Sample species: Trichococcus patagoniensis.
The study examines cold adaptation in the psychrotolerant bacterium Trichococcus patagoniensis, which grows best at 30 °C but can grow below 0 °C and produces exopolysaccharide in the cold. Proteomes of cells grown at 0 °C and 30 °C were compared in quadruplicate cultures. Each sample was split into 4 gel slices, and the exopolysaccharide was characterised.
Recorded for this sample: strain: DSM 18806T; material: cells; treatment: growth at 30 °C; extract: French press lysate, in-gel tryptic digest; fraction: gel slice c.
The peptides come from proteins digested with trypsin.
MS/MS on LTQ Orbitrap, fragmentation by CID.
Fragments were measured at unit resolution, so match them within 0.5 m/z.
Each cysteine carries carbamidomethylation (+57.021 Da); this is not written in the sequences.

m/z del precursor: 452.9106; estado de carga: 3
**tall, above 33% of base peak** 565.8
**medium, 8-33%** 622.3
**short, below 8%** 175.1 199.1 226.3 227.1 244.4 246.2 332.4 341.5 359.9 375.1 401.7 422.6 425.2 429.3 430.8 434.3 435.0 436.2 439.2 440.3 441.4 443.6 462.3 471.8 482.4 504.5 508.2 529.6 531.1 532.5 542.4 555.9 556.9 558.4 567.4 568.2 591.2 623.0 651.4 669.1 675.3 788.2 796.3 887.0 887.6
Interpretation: LIDKPN[Deamidated]GGVSEAR
Estimated probability: 90%
Calculated monoisotopic mass: 1355.7045 Da | Matched intensity: 63% | Cleavages seen: 8 of 12 | Measured neutral mass: 1355.710 Da | Order not shown by the fragments: N6-G8, S10-E11, A12-R13
Peak labels: 246.2 y2 | 462.3 y4 | 887.6 y9 | 508.2 y10(2+) | 565.8 y11(2+) | 622.3 y12(2+) | 227.1 b2 | 567.4 b5 | 796.3 b8